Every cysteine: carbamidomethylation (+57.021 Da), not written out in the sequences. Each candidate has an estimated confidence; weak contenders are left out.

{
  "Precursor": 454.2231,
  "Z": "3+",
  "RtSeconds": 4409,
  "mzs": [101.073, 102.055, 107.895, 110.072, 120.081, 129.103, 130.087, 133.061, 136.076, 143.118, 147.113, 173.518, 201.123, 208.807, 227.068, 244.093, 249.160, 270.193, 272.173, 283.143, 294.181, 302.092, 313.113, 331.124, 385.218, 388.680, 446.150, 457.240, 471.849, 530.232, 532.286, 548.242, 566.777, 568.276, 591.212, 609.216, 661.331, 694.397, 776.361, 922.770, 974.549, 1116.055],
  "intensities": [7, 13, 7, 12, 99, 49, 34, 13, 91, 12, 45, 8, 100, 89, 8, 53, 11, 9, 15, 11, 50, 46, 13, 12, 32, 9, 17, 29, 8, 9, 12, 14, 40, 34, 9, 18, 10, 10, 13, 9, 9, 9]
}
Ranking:
- DLRFEDQYFK (99%)
Mods: none
Chemical formula: C63H89N15O19
Calculated mass: 1359.6459 Da
Backbone bonds with an ion: 8 of 9
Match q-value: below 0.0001
Neutral mass: 1359.647 Da
Residues the ladder does not order: D1-L2
What each peak is:
immonium E	102.06
immonium F	120.08
y1-H2O	129.10
y1-NH3	130.09
immonium Y	136.08
y1	147.11
a2	201.12
internal DQ	244.09
internal LR	270.19
y2	294.18
b3	385.22
b6++	388.68
y3	457.24
b4	532.29
internal RFED	548.24
y8++	566.78
y4-NH3	568.28
b5	661.33
b6	776.36

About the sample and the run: Taxonomy: Arabidopsis thaliana. The sample: strain: Columbia-0; genotype: wild type. Protein cleavage by trypsin. The measurements used Q Exactive HF as the mass spectrometer and HCD for fragmentation.